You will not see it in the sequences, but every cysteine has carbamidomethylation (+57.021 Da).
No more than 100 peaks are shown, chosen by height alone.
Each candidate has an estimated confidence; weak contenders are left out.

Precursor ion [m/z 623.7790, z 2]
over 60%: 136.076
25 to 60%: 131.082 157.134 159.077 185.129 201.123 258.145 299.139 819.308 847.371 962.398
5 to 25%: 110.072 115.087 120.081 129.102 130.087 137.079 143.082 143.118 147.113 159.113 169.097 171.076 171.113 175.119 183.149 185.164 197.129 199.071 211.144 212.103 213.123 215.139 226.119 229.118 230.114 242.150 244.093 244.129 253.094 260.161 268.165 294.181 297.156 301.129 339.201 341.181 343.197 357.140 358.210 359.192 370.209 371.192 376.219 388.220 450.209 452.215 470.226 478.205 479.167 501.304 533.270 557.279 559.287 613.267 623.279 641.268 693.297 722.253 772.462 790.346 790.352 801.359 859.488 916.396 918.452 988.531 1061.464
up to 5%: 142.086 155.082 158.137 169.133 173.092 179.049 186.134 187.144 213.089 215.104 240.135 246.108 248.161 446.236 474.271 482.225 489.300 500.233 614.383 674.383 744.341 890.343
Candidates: {"AALTAPGADHYC": "fair, 80%"}
Fragment assignments: 179.049 y_1, 479.167 y_3, 722.253 y_6, 819.308 y_7, 890.343 y_8, 143.082 b_2, 339.201 b_4-H2O, 115.087 a_2, 110.072 imm(H), 136.076 imm(Y), 137.079 imm(Y) isotope

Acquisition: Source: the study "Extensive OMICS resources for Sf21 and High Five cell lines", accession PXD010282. Species in the dataset: Spodoptera frugiperda and Trichoplusia ni. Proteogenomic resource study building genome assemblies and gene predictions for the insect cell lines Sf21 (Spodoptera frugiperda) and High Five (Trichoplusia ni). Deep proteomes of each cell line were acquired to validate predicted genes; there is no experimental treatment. Conditions of this sample: strain: Sf21; material: cells; extract: tryptic peptides, high pH reversed-phase prefractionated; method: MaxQuant Andromeda peak list, HCD FTMS. Proteolysis was carried out with trypsin. Processing: isotope clusters collapsed and converted to charge 1; other peaks left as measured.